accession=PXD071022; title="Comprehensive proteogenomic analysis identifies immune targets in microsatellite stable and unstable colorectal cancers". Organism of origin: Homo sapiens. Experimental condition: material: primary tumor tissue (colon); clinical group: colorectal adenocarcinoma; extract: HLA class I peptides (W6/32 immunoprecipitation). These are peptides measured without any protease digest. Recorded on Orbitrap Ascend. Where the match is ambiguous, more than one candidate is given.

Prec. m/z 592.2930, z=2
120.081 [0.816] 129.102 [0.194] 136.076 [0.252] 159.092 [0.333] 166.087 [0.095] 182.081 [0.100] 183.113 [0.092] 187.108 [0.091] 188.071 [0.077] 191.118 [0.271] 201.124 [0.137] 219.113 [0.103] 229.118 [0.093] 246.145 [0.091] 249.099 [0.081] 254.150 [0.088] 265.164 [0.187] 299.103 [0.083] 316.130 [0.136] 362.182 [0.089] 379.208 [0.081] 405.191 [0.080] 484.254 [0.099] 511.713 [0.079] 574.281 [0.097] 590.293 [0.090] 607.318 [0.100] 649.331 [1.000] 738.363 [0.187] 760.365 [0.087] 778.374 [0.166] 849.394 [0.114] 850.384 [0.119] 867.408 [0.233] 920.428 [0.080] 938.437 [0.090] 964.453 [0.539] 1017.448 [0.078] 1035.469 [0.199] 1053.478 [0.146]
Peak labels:
246.145	y2+ +NL
379.208	b3+ +QHI
607.318	b5+ +LD
738.363	b6+ +M
867.408	b7+ +E
938.437	b8+ +A
229.118	y2-NH3+
249.099	b2-NH3+
362.182	b3-NH3+
590.293	b5-NH3+
849.394	b7-H2O+
850.384	b7-NH3+
920.428	b8-H2O+
1035.469	b9-NH3+
Leading candidate: QHILDMEANL
Match confidence: firm
Mods: none
Molecular formula: C50H82N14O17S
Calculated mass: 1182.5703 Da
Matched intensity: 23%
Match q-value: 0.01
Organism: Homo sapiens
Measured neutral mass: 1182.571 Da